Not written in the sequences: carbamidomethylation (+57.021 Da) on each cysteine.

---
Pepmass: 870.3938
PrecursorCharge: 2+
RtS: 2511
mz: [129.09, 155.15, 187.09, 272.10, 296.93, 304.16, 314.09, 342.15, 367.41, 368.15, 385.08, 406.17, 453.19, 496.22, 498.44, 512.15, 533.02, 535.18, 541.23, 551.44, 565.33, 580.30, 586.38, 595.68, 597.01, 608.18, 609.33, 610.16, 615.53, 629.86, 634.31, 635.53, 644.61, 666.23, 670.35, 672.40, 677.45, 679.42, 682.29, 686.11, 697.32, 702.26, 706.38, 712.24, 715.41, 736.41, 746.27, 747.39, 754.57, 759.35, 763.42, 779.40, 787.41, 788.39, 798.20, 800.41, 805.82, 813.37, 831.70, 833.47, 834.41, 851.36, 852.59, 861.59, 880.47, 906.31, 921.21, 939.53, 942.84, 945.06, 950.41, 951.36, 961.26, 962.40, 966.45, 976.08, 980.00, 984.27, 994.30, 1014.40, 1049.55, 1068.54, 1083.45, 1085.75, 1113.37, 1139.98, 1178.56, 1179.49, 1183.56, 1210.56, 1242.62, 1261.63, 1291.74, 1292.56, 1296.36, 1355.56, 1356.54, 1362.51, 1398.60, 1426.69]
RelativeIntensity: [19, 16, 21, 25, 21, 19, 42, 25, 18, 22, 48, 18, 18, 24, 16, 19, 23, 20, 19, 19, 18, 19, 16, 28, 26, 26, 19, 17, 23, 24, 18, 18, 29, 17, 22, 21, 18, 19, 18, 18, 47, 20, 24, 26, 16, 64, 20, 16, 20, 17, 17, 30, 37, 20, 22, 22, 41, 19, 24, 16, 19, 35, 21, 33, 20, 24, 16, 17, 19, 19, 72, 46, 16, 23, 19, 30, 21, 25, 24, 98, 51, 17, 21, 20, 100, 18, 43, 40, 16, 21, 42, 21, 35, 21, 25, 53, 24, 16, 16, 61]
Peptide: ANQALEVYDWM[Oxidation]NNR (firm)
Modified residues: oxidation on M11; Theoretical neutral mass: 1738.7733 Da; Mass error: -0.2 ppm; Cleavages seen: 7 of 13
Labelled peaks: y5 (736.41) | y6 (851.36) | y7 (1014.40) | y8 (1113.37) | y9 (1242.62) | y10 (1355.56) | y11 (1426.69) | b3 (314.09) | b4 (385.08) | b5 (498.44) | y2-NH3 (272.10) | b4-NH3 (368.15) | parent-H2O 2+ (861.59) | y10 13C (1356.54)

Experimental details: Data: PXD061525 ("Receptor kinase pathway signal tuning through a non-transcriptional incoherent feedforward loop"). Biological source: Arabidopsis thaliana. The study asks how CLE45 peptide signalling through the receptor kinase BAM3 regulates its downstream effector MAKR5 in Arabidopsis vascular development. MAKR5-GFP was immunoprecipitated from wild-type or bam3-2 backgrounds after mock or CLE45 treatment in three experiments (roots, seedlings, VISUAL-assay cotyledons). Interactors and MAKR5 phosphorylation were analysed by LC-MS/MS. Conditions of this sample: treatment: CLE45 peptide; material: roots; dose: 20 nM; time: 3 h treatment; extract: anti-GFP immunoprecipitate, gel lane 15-250 kDa. Proteins were subjected to digestion with trypsin. MS used: Orbitrap Fusion. Fragments were measured at unit resolution, so match them within 0.5 m/z.